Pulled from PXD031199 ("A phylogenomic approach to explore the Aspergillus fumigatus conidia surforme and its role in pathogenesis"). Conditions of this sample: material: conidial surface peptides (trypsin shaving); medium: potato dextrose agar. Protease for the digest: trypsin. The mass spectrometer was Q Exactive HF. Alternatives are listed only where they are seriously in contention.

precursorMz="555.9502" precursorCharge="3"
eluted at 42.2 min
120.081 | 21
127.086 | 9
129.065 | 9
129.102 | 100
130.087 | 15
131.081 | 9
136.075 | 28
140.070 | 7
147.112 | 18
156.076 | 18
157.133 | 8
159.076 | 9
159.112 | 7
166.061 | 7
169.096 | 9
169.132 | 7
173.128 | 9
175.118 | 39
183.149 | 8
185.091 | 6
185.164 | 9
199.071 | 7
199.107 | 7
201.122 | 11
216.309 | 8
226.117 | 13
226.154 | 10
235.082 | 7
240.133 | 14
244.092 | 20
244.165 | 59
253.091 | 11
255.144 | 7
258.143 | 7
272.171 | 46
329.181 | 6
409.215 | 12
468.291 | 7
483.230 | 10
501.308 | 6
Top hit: ASDEKYTVDGVSGIPK
Match probability: 0.90
PTMs: none | Mass error: +1.8 ppm | Cleavages seen: 4 of 15 | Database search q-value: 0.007 | Observed mass: 1664.829 Da
Interpreted peaks:
  129.102 y1-H2O
  130.087 y1-NH3
  131.081 a2
  136.075 imm. Y
  147.112 y1
  159.076 b2
  226.154 y2-H2O
  240.133 int(SGI-H2O)
  244.165 y2
  258.143 int(SGI)
  501.308 y5